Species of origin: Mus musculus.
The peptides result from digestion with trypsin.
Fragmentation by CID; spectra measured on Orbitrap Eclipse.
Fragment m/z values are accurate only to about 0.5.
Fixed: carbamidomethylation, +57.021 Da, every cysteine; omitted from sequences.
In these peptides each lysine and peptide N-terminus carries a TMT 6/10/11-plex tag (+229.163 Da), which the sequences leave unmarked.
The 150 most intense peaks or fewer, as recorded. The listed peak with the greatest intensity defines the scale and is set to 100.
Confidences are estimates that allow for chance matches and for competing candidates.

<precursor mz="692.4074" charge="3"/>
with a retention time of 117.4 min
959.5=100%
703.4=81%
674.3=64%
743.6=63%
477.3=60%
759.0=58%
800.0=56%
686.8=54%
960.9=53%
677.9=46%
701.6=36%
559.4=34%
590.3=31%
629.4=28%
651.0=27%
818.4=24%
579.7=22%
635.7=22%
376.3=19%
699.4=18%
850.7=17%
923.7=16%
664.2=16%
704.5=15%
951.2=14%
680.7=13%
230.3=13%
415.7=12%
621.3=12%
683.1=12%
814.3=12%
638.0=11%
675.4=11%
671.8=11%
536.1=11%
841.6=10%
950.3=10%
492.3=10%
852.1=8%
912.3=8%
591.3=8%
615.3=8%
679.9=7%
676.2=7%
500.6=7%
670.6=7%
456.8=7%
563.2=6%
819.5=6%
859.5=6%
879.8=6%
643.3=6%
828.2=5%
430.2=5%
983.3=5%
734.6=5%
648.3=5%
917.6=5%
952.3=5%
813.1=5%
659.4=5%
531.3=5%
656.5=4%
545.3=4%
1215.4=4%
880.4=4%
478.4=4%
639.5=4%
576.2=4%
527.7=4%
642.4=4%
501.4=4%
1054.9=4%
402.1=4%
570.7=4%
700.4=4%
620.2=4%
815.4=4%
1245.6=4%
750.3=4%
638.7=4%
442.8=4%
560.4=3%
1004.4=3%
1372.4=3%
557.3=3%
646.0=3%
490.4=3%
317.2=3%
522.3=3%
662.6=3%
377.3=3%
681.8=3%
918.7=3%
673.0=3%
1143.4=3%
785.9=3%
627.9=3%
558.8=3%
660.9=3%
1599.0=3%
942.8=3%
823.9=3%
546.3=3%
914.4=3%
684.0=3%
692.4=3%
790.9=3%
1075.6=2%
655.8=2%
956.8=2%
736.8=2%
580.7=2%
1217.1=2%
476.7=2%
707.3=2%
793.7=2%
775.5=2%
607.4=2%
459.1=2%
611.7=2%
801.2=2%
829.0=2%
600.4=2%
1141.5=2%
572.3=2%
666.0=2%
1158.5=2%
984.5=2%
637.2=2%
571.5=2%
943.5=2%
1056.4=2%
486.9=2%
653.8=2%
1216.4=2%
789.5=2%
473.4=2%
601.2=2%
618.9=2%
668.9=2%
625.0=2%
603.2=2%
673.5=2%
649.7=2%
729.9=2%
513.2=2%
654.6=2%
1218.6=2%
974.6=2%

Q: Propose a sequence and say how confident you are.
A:
* SLEDRVAASVDLITK (confidence 99%)

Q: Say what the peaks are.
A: 703.4 y4; 674.3 b4; 743.6 b12^2; 477.3 y2; 759.0 y12^2; 800.0 b13^2; 677.9 b11-H2O^2; 701.6 y11^2; 559.4 b3; 590.3 y3; 629.4 b10^2; 818.4 y5; 579.7 b9^2; 376.3 y1; 850.7 b14^2; 704.5 y4 isotope; 415.7 b5^2; 675.4 b4 isotope; 536.1 b8^2; 841.6 b14-H2O^2; 492.3 b7-NH3^2 or b7-H2O^2; 591.3 y3 isotope; 819.5 y5 isotope; 430.2 b2; 917.6 y6; 531.3 a3; 478.4 y2 isotope; 1245.6 y10; 560.4 b3 isotope; 317.2 b1; 377.3 y1 isotope; 918.7 y6 isotope; 1599.0 b13; 1075.6 y8; 1158.5 b9